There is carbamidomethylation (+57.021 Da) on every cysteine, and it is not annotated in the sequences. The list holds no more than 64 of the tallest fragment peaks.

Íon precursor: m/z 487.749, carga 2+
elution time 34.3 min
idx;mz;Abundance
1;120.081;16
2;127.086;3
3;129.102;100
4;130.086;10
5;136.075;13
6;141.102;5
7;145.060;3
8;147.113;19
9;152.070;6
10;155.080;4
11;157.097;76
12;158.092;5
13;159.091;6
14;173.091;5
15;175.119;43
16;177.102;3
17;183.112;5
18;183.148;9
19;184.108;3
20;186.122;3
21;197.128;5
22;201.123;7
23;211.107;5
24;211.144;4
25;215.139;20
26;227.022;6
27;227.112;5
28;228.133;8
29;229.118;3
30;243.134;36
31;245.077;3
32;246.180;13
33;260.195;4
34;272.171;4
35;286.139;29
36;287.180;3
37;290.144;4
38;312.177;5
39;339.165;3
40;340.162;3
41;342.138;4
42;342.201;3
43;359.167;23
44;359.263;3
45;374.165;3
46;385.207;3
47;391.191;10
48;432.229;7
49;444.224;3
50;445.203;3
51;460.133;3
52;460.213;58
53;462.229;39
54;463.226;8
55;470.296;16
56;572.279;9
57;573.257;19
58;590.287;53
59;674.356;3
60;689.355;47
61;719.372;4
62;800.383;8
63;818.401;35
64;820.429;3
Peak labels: y1 (175.119) | y2 (290.144) | y3 (391.191) | y4 (462.229) | y5 (590.287) | y6 (689.355) | y7 (818.401) | b1 (157.097) | b2 (286.139) | b3 (385.207) | b7 (800.383) | y1-NH3 (158.092) | y3-NH3 (374.165) | y4-H2O (444.224) | y4-NH3 (445.203) | y5-H2O (572.279) | y5-NH3 (573.257) | a1 (129.102) | AT-H2O internal (155.080) | AT internal (173.091) | EV-CO internal (201.123) | EV-H2O internal (211.107) | VQ internal (228.133) | EV internal (229.118)
Putative IDs:
- [Carbamyl]-LEVQATDR (90%)
Molecular formula: C39H67N13O16
Monoisotopic mass: 973.4829 Da
Share of listed intensity explained: 59%
Backbone bonds with an ion: 7 of 7
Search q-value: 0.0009
Protein match: DNA topoisomerase 1 (TOP1, P11387)
Residues: 701-708
Protein's organism: Homo sapiens
Observed mass: 973.483 Da

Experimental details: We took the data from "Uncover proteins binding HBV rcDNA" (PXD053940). The sample analysed here came from Homo sapiens. Enzyme: trypsin. Instrument used: Orbitrap Exploris 480. Fragmentation used: HCD.